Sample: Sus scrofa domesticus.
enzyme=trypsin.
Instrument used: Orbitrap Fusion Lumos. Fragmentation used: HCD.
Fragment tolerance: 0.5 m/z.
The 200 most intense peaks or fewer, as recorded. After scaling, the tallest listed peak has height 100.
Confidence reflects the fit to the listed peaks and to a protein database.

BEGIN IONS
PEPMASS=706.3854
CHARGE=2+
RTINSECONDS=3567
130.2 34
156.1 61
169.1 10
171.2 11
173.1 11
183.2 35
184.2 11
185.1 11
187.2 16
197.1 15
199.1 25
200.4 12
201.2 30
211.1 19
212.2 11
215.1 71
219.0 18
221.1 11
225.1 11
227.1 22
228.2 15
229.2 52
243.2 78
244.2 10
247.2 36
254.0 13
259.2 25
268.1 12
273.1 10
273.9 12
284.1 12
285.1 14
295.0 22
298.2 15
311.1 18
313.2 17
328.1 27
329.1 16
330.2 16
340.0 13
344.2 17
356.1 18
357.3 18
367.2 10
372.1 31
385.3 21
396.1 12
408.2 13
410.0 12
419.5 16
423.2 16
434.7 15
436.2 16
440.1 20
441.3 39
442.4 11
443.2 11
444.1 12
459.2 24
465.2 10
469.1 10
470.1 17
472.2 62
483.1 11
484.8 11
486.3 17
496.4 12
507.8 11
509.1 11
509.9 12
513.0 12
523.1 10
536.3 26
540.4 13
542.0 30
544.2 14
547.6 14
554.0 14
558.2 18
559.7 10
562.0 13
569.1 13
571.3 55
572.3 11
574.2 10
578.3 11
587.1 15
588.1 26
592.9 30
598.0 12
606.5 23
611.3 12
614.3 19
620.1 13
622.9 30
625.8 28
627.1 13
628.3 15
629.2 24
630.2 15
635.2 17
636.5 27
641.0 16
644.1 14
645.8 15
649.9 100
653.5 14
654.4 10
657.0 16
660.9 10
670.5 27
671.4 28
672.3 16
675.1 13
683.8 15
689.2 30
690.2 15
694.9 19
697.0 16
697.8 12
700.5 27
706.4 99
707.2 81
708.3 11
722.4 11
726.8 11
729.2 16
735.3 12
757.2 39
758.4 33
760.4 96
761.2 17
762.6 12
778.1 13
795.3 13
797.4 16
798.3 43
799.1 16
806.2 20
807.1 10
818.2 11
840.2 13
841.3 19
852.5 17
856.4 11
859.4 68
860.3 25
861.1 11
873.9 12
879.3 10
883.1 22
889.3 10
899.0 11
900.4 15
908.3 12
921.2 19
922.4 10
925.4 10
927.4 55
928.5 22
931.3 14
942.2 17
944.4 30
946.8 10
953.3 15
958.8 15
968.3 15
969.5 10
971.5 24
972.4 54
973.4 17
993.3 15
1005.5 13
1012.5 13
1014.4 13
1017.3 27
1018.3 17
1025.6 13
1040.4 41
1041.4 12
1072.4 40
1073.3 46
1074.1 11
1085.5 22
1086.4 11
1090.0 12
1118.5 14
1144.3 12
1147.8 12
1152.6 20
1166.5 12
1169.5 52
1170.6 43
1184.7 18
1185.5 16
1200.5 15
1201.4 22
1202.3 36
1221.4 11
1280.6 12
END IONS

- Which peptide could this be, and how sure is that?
  LEELENLVSSLR(+10)
Confidence: 0.99
Other possibilities: -

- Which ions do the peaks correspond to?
  298.2 is y2 | 385.3 is y3 | 472.2 is y4 | 571.3 is y5 | 798.3 is y7 | 927.4 is y8 | 1040.4 is y9 | 1169.5 is y10 | 649.9 is y11++ | 243.2 is b2 | 372.1 is b3 | 614.3 is b5 | 841.3 is b7 | 215.1 is a2 | 572.3 is y5 isotope | 799.1 is y7 isotope | 928.5 is y8 isotope | 1041.4 is y9 isotope | 1170.6 is y10 isotope